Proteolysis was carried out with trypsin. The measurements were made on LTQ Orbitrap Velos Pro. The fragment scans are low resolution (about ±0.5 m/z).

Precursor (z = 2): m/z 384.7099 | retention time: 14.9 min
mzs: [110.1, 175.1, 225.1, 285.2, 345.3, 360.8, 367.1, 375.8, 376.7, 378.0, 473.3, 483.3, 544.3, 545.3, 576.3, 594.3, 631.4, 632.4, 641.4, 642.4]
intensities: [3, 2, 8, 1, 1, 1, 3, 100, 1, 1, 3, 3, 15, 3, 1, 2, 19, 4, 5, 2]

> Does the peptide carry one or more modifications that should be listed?
The answer is no.

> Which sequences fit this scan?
{"HSAQGLR": "near certain"}

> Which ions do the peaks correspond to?
175.1 → y1+
225.1 → b2+
345.3 → y3+
375.8 → prec-H2O++
473.3 → y4+
544.3 → y5+
545.3 → y5+ isotope
576.3 → b6-H2O+
594.3 → b6+
631.4 → y6+
632.4 → y6+ isotope

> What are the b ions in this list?
b2 and b6.

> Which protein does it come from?
Cationic amino acid transport integral membrane protein (puuP, A0A655IFJ0), residues 606 to 612 (not unique: other genes encoding it, 5).

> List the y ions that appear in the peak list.
y1, y3, y4, y5 and y6.

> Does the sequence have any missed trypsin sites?
It has none.